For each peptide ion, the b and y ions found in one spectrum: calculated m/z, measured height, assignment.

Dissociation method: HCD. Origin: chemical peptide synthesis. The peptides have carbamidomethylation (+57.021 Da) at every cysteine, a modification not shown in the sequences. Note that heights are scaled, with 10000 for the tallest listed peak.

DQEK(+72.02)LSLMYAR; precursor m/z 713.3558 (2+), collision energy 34
{175.12, 1802} y1,
{244.09, 3911} b2,
{246.16, 964} y2,
{373.14, 1849} b3,
{409.22, 1639} y3,
{540.26, 2061} y4,
{573.25, 995} b4,
{653.34, 2131} y5,
{686.34, 212} b5,
{740.38, 10000} y6,
{853.46, 8848} y7,
{1053.58, 4429} y8,
{1182.62, 5063} y9

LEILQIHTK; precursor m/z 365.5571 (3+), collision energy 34
{147.11, 5166} y1,
{243.13, 4458} b2,
{248.16, 4114} y2,
{385.22, 10000} y3,
{498.30, 4119} y4,
{626.36, 2039} y5,
{739.45, 3691} y6

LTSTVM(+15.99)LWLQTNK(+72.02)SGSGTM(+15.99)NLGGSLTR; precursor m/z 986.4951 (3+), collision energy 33
{175.12, 4832} y1,
{276.17, 1482} y2,
{590.33, 10000} y6,
{703.41, 1885} y7,
{762.41, 1404} b7,
{817.45, 4973} y8,
{948.49, 1959} b8,
{964.49, 1514} y9,
{1266.61, 2642} y13,
{1353.64, 3706} y14

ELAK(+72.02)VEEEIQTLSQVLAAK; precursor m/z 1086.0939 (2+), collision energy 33
{147.11, 2050} y1,
{218.15, 3105} y2,
{243.13, 3757} b2,
{289.19, 4822} y3,
{314.17, 1198} b3,
{402.27, 4917} y4,
{501.34, 2861} y5,
{514.29, 6226} b4,
{613.36, 3054} b5,
{629.40, 2028} y6,
{716.43, 7041} y7,
{742.40, 1604} b6,
{829.51, 2820} y8,
{871.44, 1282} b7,
{930.56, 5288} y9,
{1000.48, 1554} b8,
{1058.62, 6489} y10,
{1113.57, 1195} b9,
{1171.70, 5332} y11,
{1300.75, 3638} y12,
{1429.79, 4675} y13,
{1558.83, 10000} y14,
{1657.90, 5898} y15